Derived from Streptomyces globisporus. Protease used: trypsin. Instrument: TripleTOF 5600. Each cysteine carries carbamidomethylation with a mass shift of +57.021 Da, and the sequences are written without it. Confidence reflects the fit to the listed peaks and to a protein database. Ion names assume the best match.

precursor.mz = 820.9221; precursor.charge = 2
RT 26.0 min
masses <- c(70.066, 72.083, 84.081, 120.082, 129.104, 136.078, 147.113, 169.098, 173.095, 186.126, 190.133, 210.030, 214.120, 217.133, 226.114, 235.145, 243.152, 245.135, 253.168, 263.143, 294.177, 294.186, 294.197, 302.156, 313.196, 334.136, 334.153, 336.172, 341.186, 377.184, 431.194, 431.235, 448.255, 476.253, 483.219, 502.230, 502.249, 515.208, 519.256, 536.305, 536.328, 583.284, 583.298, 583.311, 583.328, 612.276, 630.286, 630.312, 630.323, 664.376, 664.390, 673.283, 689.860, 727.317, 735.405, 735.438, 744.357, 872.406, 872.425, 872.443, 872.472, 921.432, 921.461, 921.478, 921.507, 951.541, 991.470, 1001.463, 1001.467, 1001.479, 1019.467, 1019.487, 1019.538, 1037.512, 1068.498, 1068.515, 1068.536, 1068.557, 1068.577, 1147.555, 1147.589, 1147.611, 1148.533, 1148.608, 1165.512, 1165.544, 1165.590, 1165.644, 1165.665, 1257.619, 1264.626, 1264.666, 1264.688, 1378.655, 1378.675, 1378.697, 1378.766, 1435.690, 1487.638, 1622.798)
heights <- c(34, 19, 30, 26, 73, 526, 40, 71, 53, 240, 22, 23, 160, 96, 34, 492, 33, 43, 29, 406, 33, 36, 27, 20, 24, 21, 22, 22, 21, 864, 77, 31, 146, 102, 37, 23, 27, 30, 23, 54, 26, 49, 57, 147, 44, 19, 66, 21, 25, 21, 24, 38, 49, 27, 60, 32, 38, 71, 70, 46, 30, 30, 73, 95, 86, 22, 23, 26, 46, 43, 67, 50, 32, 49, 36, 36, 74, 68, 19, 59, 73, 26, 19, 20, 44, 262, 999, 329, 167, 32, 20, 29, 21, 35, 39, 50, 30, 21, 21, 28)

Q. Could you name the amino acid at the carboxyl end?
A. Lysine, written K.

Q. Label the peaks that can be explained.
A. y1 +K = 147.113 | y2 +F = 294.177 | y4 +NK = 536.328 | y5 +Q = 664.376 | y6 +A = 735.405 | y8 +GE = 921.478 | y9 +F = 1068.557 | y10 +P = 1165.590 | y10²⁺ = 583.298 | y11 +V = 1264.666 | y12 +N = 1378.697 | y12²⁺ = 689.860 | b2 +YV = 263.143 | b3 +N = 377.184 | b4 +V = 476.253 | y10-H2O = 1147.589 | a2 = 235.145 | a4 = 448.255 | internal VN = 214.120 | internal PFGE = 431.194 | internal PFGEA = 502.230 | internal PFGEAQ = 630.286 | Imm-P = 70.066 | Imm-V = 72.083 | Imm-K-NH3 = 84.081 | Imm-F = 120.082 | Imm-Y = 136.078

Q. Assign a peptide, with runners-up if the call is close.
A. YVNVPFGEAQNKFK 99%

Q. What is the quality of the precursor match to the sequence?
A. m/z calculated: 820.9252. Resulting error: -3.8 ppm.

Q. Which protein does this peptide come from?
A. Extracellular solute-binding protein (D3105_20655, A0A423UWS5), residues 73 to 86 (not unique: other genes encoding it, 1).